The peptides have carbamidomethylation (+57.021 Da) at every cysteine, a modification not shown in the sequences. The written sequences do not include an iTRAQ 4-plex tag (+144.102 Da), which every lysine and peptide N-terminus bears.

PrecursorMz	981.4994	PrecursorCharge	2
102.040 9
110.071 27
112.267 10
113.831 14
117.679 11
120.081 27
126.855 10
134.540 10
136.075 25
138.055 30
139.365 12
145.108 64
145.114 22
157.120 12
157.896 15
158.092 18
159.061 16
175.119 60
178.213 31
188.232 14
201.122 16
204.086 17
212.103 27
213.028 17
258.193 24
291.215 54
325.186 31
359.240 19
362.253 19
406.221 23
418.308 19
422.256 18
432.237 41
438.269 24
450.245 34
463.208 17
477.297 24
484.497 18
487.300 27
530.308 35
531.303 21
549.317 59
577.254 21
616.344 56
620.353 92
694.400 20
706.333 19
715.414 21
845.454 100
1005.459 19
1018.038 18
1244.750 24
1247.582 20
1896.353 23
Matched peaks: 175.12 -> y1; 463.21 -> y3; 577.25 -> y4; 1005.46 -> y7; 1247.58 -> y9; 258.19 -> b1; 359.24 -> b2; 487.30 -> b3; 616.34 -> b4; 715.41 -> b5; 158.09 -> y1-NH3; 145.11 -> whole tag
Proposed sequence: LTQEVLEEWLNCQR
Match confidence: very strong
Explained intensity: 25%; Protein match: Dynein axonemal heavy chain 1 (Dnah1, E9Q8T7); Taxon: Mus musculus; Observed mass: 1960.984 Da; Residues the ladder does not order: L6-E7, E8-L10, C12-Q13

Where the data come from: The sample material stems from Mus musculus. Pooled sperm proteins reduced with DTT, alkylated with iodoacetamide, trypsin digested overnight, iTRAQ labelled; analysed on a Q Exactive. Conditions of this sample: material: sperm; itraq mix: Cmtm4 knockout and wild type. Proteolysis: trypsin. Acquisition was done on Q Exactive.